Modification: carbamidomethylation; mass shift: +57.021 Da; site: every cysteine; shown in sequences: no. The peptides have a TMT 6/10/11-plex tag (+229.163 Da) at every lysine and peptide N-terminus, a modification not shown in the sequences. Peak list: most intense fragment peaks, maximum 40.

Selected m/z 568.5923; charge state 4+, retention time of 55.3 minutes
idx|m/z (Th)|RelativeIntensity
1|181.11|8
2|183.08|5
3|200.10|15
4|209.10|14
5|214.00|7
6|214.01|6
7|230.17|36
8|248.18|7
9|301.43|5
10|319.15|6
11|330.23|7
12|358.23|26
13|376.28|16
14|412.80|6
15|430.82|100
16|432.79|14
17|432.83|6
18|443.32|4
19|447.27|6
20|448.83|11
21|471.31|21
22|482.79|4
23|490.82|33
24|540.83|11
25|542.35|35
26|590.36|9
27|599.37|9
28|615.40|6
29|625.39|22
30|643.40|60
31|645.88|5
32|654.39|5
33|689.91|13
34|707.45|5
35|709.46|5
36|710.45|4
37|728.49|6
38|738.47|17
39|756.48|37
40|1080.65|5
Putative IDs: {"QIATLHAQVTDMKK": "almost certain, 99%"}
Molecular formula: C92[13C]12H178N23[15N]3O27S | Monoisotopic mass: 2270.3389 Da | Error: +0.5 ppm | Share of listed intensity explained: 65% | From protein: Myosin-9 (Myh9, Q8VDD5) | Protein's organism: Mus musculus | Residues the ladder does not order: T10-D11, M12-K13
Annotation: 376.28: y1, 432.79: y3(2+), 1080.65: y5, 540.83: y5(2+), 590.36: y6(2+), 654.39: y7(2+), 689.91: y8(2+), 358.23: b1, 471.31: b2, 542.35: b3, 643.40: b4, 756.48: b5, 447.27: b6(2+), 482.79: b7(2+), 645.88: y7-NH3(2+), 625.39: b4-H2O, 738.47: b5-H2O, 330.23: a1, 443.32: a2, 615.40: a4, 728.49: a5, 181.11: int HA-CO, 200.10: int AQ, 209.10: int HA, 230.17: intact tag

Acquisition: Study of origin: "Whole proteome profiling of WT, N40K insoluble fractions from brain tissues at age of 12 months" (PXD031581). Species sampled: Mus musculus. Proteolytic enzyme: trypsin. Which instrument and fragmentation? Q Exactive HF and HCD.